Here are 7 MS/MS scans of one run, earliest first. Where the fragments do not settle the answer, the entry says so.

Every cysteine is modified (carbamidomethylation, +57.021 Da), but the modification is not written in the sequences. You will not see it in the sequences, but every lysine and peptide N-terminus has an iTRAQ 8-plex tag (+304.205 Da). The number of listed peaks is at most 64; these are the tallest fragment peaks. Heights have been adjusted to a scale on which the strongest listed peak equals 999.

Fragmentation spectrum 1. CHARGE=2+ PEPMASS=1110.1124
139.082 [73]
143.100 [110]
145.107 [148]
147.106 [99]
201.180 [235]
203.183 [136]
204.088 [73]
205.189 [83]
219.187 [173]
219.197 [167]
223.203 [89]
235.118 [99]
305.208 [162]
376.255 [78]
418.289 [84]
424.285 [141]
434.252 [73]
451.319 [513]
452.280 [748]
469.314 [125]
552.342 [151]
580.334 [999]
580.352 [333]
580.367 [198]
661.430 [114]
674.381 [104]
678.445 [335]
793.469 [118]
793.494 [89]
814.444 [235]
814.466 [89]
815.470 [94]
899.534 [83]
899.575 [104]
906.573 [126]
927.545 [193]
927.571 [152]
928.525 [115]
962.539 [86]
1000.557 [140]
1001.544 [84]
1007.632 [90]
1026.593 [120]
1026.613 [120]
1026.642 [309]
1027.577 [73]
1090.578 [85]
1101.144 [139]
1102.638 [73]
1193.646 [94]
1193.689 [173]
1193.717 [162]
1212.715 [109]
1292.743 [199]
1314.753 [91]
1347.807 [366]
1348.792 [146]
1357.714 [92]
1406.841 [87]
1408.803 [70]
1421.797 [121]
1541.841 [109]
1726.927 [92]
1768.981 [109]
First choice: FQPHLVWTLDQVK
Conf.: 0.99
Alternatives: none found
Modified residues: only the fixed ones
Molecular formula: C91[13C]14H163N25[15N]2O25
Backbone bonds with an ion: 9 of 12
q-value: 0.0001
Measured neutral mass: 2218.210 Da
Stretches of unproven order: P3-H4, W7-T8, Q11-V12
Ions assigned:
139.082 [73] [?]
143.100 [110] [?]
145.107 [148] [?]
147.106 [99] [?]
201.180 [235] [?]
203.183 [136] [?]
204.088 [73] [?]
205.189 [83] [?]
219.187 [173] [?]
219.197 [167] [?]
223.203 [89] [?]
235.118 [99] [int. PH]
305.208 [162] [?]
376.255 [78] [?]
418.289 [84] [?]
424.285 [141] [a1]
434.252 [73] [?]
451.319 [513] [y1]
452.280 [748] [b1]
469.314 [125] [?]
552.342 [151] [a2]
580.334 [999] [b2]
580.352 [333] [?]
580.367 [198] [?]
661.430 [114] [y3-NH3]
674.381 [104] [?]
678.445 [335] [y3]
793.469 [118] [y4]
793.494 [89] [?]
814.444 [235] [b4]
814.466 [89] [?]
815.470 [94] [?]
899.534 [83] [a5]
899.575 [104] [?]
906.573 [126] [y5]
927.545 [193] [b5]
927.571 [152] [?]
928.525 [115] [?]
962.539 [86] [?]
1000.557 [140] [?]
1001.544 [84] [?]
1007.632 [90] [?]
1026.593 [120] [?]
1026.613 [120] [b6]
1026.642 [309] [?]
1027.577 [73] [?]
1090.578 [85] [?]
1101.144 [139] [precursor-H2O^2+]
1102.638 [73] [?]
1193.646 [94] [?]
1193.689 [173] [y7]
1193.717 [162] [?]
1212.715 [109] [?]
1292.743 [199] [y8]
1314.753 [91] [?]
1347.807 [366] [?]
1348.792 [146] [?]
1357.714 [92] [?]
1406.841 [87] [?]
1408.803 [70] [b9-H2O]
1421.797 [121] [?]
1541.841 [109] [b10]
1726.927 [92] [?]
1768.981 [109] [b12]

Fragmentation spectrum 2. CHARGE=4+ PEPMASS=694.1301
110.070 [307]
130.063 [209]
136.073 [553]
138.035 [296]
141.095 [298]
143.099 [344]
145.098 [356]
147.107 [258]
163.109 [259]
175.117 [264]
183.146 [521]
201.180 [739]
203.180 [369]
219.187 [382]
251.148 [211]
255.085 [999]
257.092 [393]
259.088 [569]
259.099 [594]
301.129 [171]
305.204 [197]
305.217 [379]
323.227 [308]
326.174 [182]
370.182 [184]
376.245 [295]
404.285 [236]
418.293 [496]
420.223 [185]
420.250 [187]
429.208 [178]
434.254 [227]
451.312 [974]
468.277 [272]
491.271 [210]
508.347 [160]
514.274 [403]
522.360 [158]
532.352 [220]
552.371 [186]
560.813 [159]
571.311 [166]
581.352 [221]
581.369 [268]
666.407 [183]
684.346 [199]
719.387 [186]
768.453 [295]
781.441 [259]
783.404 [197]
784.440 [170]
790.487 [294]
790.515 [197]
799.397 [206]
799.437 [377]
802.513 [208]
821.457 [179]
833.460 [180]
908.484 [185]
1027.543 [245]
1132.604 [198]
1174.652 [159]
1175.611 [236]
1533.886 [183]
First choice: EHVEVEFIVGPIPIEDGTGK
Conf.: 0.90
Alternatives: none found
Modified residues: only the fixed ones
Molecular formula: C112[13C]14H201N29[15N]2O38
Backbone bonds with an ion: 9 of 19
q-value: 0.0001
Measured neutral mass: 2772.491 Da
Stretches of unproven order: V3-E4, V5-E6, F7-I12, P13-E15, G17-T18
Ions assigned:
110.070 [307] [immonium H]
130.063 [209] [?]
136.073 [553] [?]
138.035 [296] [?]
141.095 [298] [?]
143.099 [344] [?]
145.098 [356] [?]
147.107 [258] [?]
163.109 [259] [?]
175.117 [264] [?]
183.146 [521] [?]
201.180 [739] [?]
203.180 [369] [?]
219.187 [382] [?]
251.148 [211] [?]
255.085 [999] [?]
257.092 [393] [?]
259.088 [569] [?]
259.099 [594] [?]
301.129 [171] [?]
305.204 [197] [?]
305.217 [379] [?]
323.227 [308] [?]
326.174 [182] [?]
370.182 [184] [?]
376.245 [295] [?]
404.285 [236] [?]
418.293 [496] [?]
420.223 [185] [?]
420.250 [187] [?]
429.208 [178] [?]
434.254 [227] [b1]
451.312 [974] [y1]
468.277 [272] [?]
491.271 [210] [?]
508.347 [160] [y2]
514.274 [403] [b6^2+]
522.360 [158] [?]
532.352 [220] [?]
552.371 [186] [?]
560.813 [159] [y8^2+]
571.311 [166] [b2]
581.352 [221] [?]
581.369 [268] [?]
666.407 [183] [y4]
684.346 [199] [?]
719.387 [186] [?]
768.453 [295] [?]
781.441 [259] [y5]
783.404 [197] [?]
784.440 [170] [?]
790.487 [294] [?]
790.515 [197] [?]
799.397 [206] [?]
799.437 [377] [b4]
802.513 [208] [?]
821.457 [179] [?]
833.460 [180] [?]
908.484 [185] [?]
1027.543 [245] [b6]
1132.604 [198] [?]
1174.652 [159] [?]
1175.611 [236] [?]
1533.886 [183] [?]

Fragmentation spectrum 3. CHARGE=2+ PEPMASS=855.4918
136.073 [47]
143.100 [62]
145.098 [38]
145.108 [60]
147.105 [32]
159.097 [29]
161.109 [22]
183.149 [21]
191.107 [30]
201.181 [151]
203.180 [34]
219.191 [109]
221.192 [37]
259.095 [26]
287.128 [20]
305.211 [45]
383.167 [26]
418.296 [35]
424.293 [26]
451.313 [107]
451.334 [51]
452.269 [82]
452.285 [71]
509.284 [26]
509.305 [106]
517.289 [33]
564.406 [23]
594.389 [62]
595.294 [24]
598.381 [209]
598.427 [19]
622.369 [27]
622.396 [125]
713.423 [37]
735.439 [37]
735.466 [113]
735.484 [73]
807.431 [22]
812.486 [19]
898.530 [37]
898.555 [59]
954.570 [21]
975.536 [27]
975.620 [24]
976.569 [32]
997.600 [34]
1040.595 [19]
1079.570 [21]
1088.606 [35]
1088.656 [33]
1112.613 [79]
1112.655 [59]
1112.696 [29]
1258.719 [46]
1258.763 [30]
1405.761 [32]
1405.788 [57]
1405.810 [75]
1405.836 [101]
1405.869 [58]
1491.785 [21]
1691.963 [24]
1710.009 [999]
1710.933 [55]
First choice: FGLIYVDFK
Conf.: 0.99
Alternatives: none found
Modified residues: only the fixed ones
Molecular formula: C70[13C]14H128N16[15N]2O19
Backbone bonds with an ion: 8 of 8
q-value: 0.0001
Measured neutral mass: 1708.969 Da
Stretches of unproven order: none
Ions assigned:
136.073 [47] [immonium Y]
143.100 [62] [?]
145.098 [38] [?]
145.108 [60] [?]
147.105 [32] [?]
159.097 [29] [?]
161.109 [22] [?]
183.149 [21] [?]
191.107 [30] [?]
201.181 [151] [?]
203.180 [34] [?]
219.191 [109] [?]
221.192 [37] [?]
259.095 [26] [?]
287.128 [20] [?]
305.211 [45] [cleaved tag]
383.167 [26] [?]
418.296 [35] [?]
424.293 [26] [a1]
451.313 [107] [y1]
451.334 [51] [?]
452.269 [82] [?]
452.285 [71] [b1]
509.284 [26] [?]
509.305 [106] [b2]
517.289 [33] [?]
564.406 [23] [?]
594.389 [62] [a3]
595.294 [24] [?]
598.381 [209] [y2]
598.427 [19] [?]
622.369 [27] [?]
622.396 [125] [b3]
713.423 [37] [y3]
735.439 [37] [?]
735.466 [113] [b4]
735.484 [73] [?]
807.431 [22] [?]
812.486 [19] [y4]
898.530 [37] [b5]
898.555 [59] [?]
954.570 [21] [?]
975.536 [27] [y5]
975.620 [24] [?]
976.569 [32] [?]
997.600 [34] [b6]
1040.595 [19] [?]
1079.570 [21] [?]
1088.606 [35] [?]
1088.656 [33] [?]
1112.613 [79] [b7]
1112.655 [59] [?]
1112.696 [29] [?]
1258.719 [46] [y8]
1258.763 [30] [?]
1405.761 [32] [?]
1405.788 [57] [?]
1405.810 [75] [?]
1405.836 [101] [?]
1405.869 [58] [?]
1491.785 [21] [?]
1691.963 [24] [?]
1710.009 [999] [precursor]
1710.933 [55] [?]

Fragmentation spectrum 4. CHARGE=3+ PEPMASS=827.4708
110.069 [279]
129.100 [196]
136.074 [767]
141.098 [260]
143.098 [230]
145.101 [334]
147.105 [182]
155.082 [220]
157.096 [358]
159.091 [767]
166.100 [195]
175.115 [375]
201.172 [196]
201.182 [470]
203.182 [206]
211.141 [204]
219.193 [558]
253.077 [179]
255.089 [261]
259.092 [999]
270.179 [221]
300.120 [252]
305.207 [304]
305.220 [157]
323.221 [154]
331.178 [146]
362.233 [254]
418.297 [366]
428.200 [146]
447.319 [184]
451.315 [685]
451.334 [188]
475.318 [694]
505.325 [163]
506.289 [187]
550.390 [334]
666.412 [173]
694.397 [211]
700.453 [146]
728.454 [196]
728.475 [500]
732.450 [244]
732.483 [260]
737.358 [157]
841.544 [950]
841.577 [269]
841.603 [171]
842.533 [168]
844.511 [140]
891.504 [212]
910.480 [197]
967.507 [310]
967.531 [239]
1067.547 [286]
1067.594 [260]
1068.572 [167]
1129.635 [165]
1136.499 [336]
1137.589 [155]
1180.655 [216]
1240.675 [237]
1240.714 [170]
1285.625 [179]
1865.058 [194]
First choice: LSQVNISENQNVIIAQHIR
Conf.: 0.55
Alternatives: something else (confidence 0.45)
Measured neutral mass: 2479.391 Da
Ions assigned:
110.069 [279] [immonium H]
129.100 [196] [?]
136.074 [767] [?]
141.098 [260] [?]
143.098 [230] [?]
145.101 [334] [?]
147.105 [182] [?]
155.082 [220] [?]
157.096 [358] [?]
159.091 [767] [?]
166.100 [195] [?]
175.115 [375] [y1]
201.172 [196] [?]
201.182 [470] [?]
203.182 [206] [?]
211.141 [204] [?]
219.193 [558] [?]
253.077 [179] [?]
255.089 [261] [?]
259.092 [999] [?]
270.179 [221] [?]
300.120 [252] [?]
305.207 [304] [?]
305.220 [157] [?]
323.221 [154] [?]
331.178 [146] [?]
362.233 [254] [?]
418.297 [366] [b1]
428.200 [146] [?]
447.319 [184] [?]
451.315 [685] [?]
451.334 [188] [?]
475.318 [694] [?]
505.325 [163] [b2]
506.289 [187] [?]
550.390 [334] [?]
666.412 [173] [?]
694.397 [211] [?]
700.453 [146] [?]
728.454 [196] [?]
728.475 [500] [?]
732.450 [244] [b4]
732.483 [260] [?]
737.358 [157] [?]
841.544 [950] [?]
841.577 [269] [?]
841.603 [171] [?]
842.533 [168] [?]
844.511 [140] [?]
891.504 [212] [?]
910.480 [197] [?]
967.507 [310] [?]
967.531 [239] [?]
1067.547 [286] [?]
1067.594 [260] [?]
1068.572 [167] [?]
1129.635 [165] [?]
1136.499 [336] [?]
1137.589 [155] [?]
1180.655 [216] [?]
1240.675 [237] [?]
1240.714 [170] [?]
1285.625 [179] [?]
1865.058 [194] [?]

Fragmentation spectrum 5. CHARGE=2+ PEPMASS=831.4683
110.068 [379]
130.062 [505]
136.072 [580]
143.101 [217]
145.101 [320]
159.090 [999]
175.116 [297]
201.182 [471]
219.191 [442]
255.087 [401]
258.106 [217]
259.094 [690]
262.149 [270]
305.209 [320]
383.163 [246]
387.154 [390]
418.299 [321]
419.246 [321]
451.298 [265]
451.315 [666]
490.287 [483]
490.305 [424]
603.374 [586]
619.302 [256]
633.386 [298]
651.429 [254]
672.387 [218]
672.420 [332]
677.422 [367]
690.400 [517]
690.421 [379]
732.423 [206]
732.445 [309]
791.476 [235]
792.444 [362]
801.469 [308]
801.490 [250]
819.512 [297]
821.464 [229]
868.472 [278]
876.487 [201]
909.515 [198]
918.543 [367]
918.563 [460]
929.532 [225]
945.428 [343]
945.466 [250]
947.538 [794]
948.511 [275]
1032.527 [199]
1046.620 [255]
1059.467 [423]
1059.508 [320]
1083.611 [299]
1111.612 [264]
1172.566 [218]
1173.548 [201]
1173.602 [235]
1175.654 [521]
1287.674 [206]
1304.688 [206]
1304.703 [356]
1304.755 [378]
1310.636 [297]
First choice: TLNVSVQEEIIL
Conf.: 0.90
Alternatives: none found
Modified residues: only the fixed ones
Molecular formula: C67[13C]7H128N17[15N]O24
Backbone bonds with an ion: 6 of 11
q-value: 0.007
Measured neutral mass: 1660.922 Da
Stretches of unproven order: T1-N3, S5-V6
Ions assigned:
110.068 [379] [?]
130.062 [505] [?]
136.072 [580] [?]
143.101 [217] [?]
145.101 [320] [?]
159.090 [999] [?]
175.116 [297] [?]
201.182 [471] [?]
219.191 [442] [?]
255.087 [401] [?]
258.106 [217] [?]
259.094 [690] [?]
262.149 [270] [?]
305.209 [320] [?]
383.163 [246] [?]
387.154 [390] [?]
418.299 [321] [?]
419.246 [321] [?]
451.298 [265] [?]
451.315 [666] [?]
490.287 [483] [?]
490.305 [424] [?]
603.374 [586] [?]
619.302 [256] [?]
633.386 [298] [b3]
651.429 [254] [?]
672.387 [218] [?]
672.420 [332] [?]
677.422 [367] [?]
690.400 [517] [?]
690.421 [379] [?]
732.423 [206] [?]
732.445 [309] [b4]
791.476 [235] [?]
792.444 [362] [?]
801.469 [308] [b5-H2O]
801.490 [250] [?]
819.512 [297] [?]
821.464 [229] [?]
868.472 [278] [?]
876.487 [201] [?]
909.515 [198] [?]
918.543 [367] [?]
918.563 [460] [b6]
929.532 [225] [?]
945.428 [343] [?]
945.466 [250] [?]
947.538 [794] [?]
948.511 [275] [?]
1032.527 [199] [?]
1046.620 [255] [b7]
1059.467 [423] [?]
1059.508 [320] [?]
1083.611 [299] [?]
1111.612 [264] [?]
1172.566 [218] [?]
1173.548 [201] [?]
1173.602 [235] [?]
1175.654 [521] [b8]
1287.674 [206] [b9-NH3]
1304.688 [206] [?]
1304.703 [356] [b9]
1304.755 [378] [?]
1310.636 [297] [?]

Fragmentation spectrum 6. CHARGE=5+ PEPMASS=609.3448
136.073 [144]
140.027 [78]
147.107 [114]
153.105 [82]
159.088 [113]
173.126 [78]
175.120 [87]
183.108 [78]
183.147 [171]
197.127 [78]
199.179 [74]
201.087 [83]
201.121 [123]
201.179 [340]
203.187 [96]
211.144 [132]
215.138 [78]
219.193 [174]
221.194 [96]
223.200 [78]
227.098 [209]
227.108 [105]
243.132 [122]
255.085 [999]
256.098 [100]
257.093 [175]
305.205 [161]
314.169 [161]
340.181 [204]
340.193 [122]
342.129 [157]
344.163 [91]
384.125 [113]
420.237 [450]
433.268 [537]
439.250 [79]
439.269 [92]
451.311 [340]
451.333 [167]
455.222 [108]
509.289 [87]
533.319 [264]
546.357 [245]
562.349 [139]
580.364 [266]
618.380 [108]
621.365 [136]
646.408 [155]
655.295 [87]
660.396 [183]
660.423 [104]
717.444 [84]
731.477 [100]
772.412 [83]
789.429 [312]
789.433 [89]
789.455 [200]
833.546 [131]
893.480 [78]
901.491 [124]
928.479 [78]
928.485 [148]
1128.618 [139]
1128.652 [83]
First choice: QLNEPLEVIDPEIAEIIELEK
Conf.: 0.90
Alternatives: none found
Modified residues: only the fixed ones
Molecular formula: C123[13C]14H228N30[15N]2O44
Backbone bonds with an ion: 7 of 20
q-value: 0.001
Measured neutral mass: 3041.688 Da
Stretches of unproven order: P5-E7, V8-L19
Ions assigned:
136.073 [144] [?]
140.027 [78] [?]
147.107 [114] [?]
153.105 [82] [?]
159.088 [113] [?]
173.126 [78] [?]
175.120 [87] [?]
183.108 [78] [?]
183.147 [171] [?]
197.127 [78] [?]
199.179 [74] [?]
201.087 [83] [?]
201.121 [123] [?]
201.179 [340] [?]
203.187 [96] [?]
211.144 [132] [?]
215.138 [78] [?]
219.193 [174] [?]
221.194 [96] [?]
223.200 [78] [?]
227.098 [209] [?]
227.108 [105] [?]
243.132 [122] [?]
255.085 [999] [?]
256.098 [100] [?]
257.093 [175] [?]
305.205 [161] [?]
314.169 [161] [?]
340.181 [204] [?]
340.193 [122] [?]
342.129 [157] [?]
344.163 [91] [?]
384.125 [113] [?]
420.237 [450] [?]
433.268 [537] [b1]
439.250 [79] [?]
439.269 [92] [?]
451.311 [340] [y1]
451.333 [167] [?]
455.222 [108] [?]
509.289 [87] [?]
533.319 [264] [?]
546.357 [245] [b2]
562.349 [139] [y2-H2O]
580.364 [266] [y2]
618.380 [108] [?]
621.365 [136] [?]
646.408 [155] [?]
655.295 [87] [?]
660.396 [183] [b3]
660.423 [104] [?]
717.444 [84] [?]
731.477 [100] [?]
772.412 [83] [b4-NH3]
789.429 [312] [?]
789.433 [89] [b4]
789.455 [200] [?]
833.546 [131] [?]
893.480 [78] [?]
901.491 [124] [?]
928.479 [78] [?]
928.485 [148] [?]
1128.618 [139] [b7]
1128.652 [83] [?]

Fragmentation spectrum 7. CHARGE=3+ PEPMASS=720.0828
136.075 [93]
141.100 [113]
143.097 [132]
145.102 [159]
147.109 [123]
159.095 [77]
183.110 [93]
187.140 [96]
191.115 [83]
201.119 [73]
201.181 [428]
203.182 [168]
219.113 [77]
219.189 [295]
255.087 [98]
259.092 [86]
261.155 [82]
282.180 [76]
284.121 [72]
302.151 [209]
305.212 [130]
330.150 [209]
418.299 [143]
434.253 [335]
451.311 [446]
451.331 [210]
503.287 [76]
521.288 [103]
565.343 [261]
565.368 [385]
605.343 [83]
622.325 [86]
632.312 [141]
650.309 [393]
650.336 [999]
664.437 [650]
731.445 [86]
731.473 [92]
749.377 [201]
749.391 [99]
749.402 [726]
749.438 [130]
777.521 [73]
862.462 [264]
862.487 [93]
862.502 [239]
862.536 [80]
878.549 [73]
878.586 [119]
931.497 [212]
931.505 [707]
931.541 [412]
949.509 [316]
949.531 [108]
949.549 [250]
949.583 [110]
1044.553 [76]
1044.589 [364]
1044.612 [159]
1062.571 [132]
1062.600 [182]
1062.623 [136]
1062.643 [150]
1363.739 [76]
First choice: ESEVLSLFATIVNK
Conf.: 0.99
Alternatives: none found
Modified residues: only the fixed ones
Molecular formula: C84[13C]14H164N22[15N]2O29
Backbone bonds with an ion: 13 of 13
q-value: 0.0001
Measured neutral mass: 2157.227 Da
Stretches of unproven order: none
Ions assigned:
136.075 [93] [?]
141.100 [113] [?]
143.097 [132] [?]
145.102 [159] [?]
147.109 [123] [?]
159.095 [77] [?]
183.110 [93] [?]
187.140 [96] [?]
191.115 [83] [?]
201.119 [73] [?]
201.181 [428] [?]
203.182 [168] [?]
219.113 [77] [int. FA]
219.189 [295] [?]
255.087 [98] [?]
259.092 [86] [?]
261.155 [82] [?]
282.180 [76] [?]
284.121 [72] [?]
302.151 [209] [?]
305.212 [130] [cleaved tag]
330.150 [209] [?]
418.299 [143] [?]
434.253 [335] [b1]
451.311 [446] [y1]
451.331 [210] [?]
503.287 [76] [?]
521.288 [103] [b2]
565.343 [261] [?]
565.368 [385] [y2]
605.343 [83] [?]
622.325 [86] [a3]
632.312 [141] [b3-H2O]
650.309 [393] [?]
650.336 [999] [b3]
664.437 [650] [y3]
731.445 [86] [?]
731.473 [92] [?]
749.377 [201] [?]
749.391 [99] [?]
749.402 [726] [b4]
749.438 [130] [?]
777.521 [73] [y4]
862.462 [264] [?]
862.487 [93] [b5]
862.502 [239] [?]
862.536 [80] [?]
878.549 [73] [y5]
878.586 [119] [?]
931.497 [212] [?]
931.505 [707] [b6-H2O]
931.541 [412] [?]
949.509 [316] [b6]
949.531 [108] [?]
949.549 [250] [?]
949.583 [110] [y6]
1044.553 [76] [?]
1044.589 [364] [b7-H2O]
1044.612 [159] [?]
1062.571 [132] [?]
1062.600 [182] [b7]
1062.623 [136] [?]
1062.643 [150] [?]
1363.739 [76] [b10-H2O]

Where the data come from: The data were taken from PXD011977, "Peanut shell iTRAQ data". Taxon: Arachis hypogaea. iTRAQ-labelled peptides pooled, fractionated by high-pH (pH 9.8) reversed-phase HPLC on a Prominence system, fractions analysed on a TripleTOF 5600. Recorded for this sample: run type: fraction series; material: shell; extract: high-pH reversed-phase peptide fraction; itraq channels: mixed treatment conditions. Proteolytic enzyme: trypsin. Analysis was carried out on TripleTOF 5600.